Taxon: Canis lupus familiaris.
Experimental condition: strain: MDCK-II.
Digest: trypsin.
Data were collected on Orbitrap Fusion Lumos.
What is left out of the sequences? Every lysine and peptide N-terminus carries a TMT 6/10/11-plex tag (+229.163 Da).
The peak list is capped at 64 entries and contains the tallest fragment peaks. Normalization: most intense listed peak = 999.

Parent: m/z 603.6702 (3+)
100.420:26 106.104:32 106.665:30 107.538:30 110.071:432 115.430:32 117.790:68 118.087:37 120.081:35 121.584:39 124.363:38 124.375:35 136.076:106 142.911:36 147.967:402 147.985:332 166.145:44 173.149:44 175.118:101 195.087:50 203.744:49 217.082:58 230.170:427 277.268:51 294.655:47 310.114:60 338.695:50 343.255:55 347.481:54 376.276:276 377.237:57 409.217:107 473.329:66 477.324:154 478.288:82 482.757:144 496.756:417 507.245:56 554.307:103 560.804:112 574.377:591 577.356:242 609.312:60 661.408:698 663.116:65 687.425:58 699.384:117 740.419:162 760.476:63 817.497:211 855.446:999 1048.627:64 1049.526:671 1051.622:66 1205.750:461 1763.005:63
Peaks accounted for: 376.276 is y1, 477.324 is y2, 574.377 is y3, 661.408 is y4, 760.476 is y5, 817.497 is y6, 377.237 is b1, 478.288 is b2, 577.356 is b3, 740.419 is b4, 855.446 is b5, 496.756 is b6++, 1049.526 is b7, 609.312 is b9-H2O++, 195.087 is int. HG, 310.114 is int. DHG, 110.071 is imm(H), 120.081 is imm(F), 136.076 is imm(Y), 230.170 is cleaved tag
ID: FTVYDHGVSPTK
Certainty: 0.99
PTMs: only the fixed ones
Molecular formula: C78[13C]8H131N17[15N]2O23
Theoretical neutral mass: 1807.9874 Da
Error: +0.7 ppm
Share of listed intensity explained: 65%
Bond coverage: 11 of 11
Measured neutral mass: 1807.989 Da